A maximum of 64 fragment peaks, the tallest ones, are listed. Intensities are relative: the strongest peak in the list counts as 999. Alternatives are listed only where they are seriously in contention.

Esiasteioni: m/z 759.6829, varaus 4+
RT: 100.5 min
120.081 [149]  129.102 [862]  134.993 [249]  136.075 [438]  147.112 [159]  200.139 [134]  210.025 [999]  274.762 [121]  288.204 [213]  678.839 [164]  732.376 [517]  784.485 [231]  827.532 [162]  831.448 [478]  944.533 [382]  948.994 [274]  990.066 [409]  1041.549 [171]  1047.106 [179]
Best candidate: [Carbamyl]-RLFASNVLISGMHGLGAEIAKNLILAGVK
Estimated probability: 30%
Neutral mass: 3034.702 Da
Fragment ions: imm(F) (120.081), y1-H2O (129.102), y1 (147.112), internal AK (200.139), b6 (732.376), y8 (827.532), b7 (831.448), b8 (944.533), b18++ (948.994), y20++ (990.066)

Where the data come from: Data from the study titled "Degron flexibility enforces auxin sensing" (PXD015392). The biological source of the sample is Arabidopsis thaliana. In vitro reconstitution of auxin-triggered, SCF-TIR1-dependent ubiquitylation of the Arabidopsis AUX/IAA proteins IAA7 and IAA12, analysed by LC-MS to map ubiquitylated lysines. Related experiments use DSBU crosslinking mass spectrometry of TIR1-AUX/IAA complexes with and without auxin. The sample was digested using trypsin. Analysis was carried out on Q Exactive Plus.